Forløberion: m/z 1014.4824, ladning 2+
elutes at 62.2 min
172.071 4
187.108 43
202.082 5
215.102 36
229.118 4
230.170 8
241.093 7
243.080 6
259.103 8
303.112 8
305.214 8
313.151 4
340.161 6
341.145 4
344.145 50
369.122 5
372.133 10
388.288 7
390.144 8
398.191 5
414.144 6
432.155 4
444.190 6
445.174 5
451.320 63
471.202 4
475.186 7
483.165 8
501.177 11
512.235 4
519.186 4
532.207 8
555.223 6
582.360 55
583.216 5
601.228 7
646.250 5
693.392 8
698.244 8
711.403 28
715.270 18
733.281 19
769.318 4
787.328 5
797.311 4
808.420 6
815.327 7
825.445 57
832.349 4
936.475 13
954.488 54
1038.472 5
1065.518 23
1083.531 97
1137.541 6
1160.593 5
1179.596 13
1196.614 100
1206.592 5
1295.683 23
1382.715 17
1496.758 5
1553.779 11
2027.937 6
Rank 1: DVEMGNSVIEENEMK[+304.2071] [99%]
Modifications: a TMTpro tag on K15 | Theoretical neutral mass: 2026.9512 Da | Share of listed intensity explained: 83% | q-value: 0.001 | Source protein: Excitatory amino acid transporter 1 (Slc1a3, P24942) | Protein positions: 506-520 | Organism: Rattus norvegicus | Precursor neutral mass: 2026.950 Da | Stretches of unproven order: D1-V2
Annotation: 172.071 (int GN), 187.108 (a2), 202.082 (int NS), 215.102 (b2), 229.118 (int VE), 241.093 (int GNS-H2O), 259.103 (int GNS), 303.112 (int MGN), 305.214 (cleaved tag), 344.145 (b3), 390.144 (int MGNS), 432.155 (int EMGN), 451.320 (y1), 475.186 (b4), 532.207 (b5), 582.360 (y2), 646.250 (b6), 693.392 (y3-H2O), 711.403 (y3), 715.270 (b7-H2O), 733.281 (b7), 808.420 (y4-NH3), 815.327 (b8-NH3), 825.445 (y4), 832.349 (b8), 936.475 (y5-H2O), 954.488 (y5), 1065.518 (y6-H2O), 1083.531 (y6), 1179.596 (y7-NH3), 1196.614 (y7), 1295.683 (y8), 1382.715 (y9), 1496.758 (y10), 1553.779 (y11)

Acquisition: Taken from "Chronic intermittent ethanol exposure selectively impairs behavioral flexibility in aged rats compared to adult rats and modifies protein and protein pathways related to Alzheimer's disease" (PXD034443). The sample derives from Rattus norvegicus. Recorded for this sample: material: hippocampus; time: young adult (8 weeks old at start); tmt mix: ethanol gavage and water gavage rats; fraction: 24. Protease for the digest: trypsin. Tandem mass spectra were obtained on Q Exactive HF.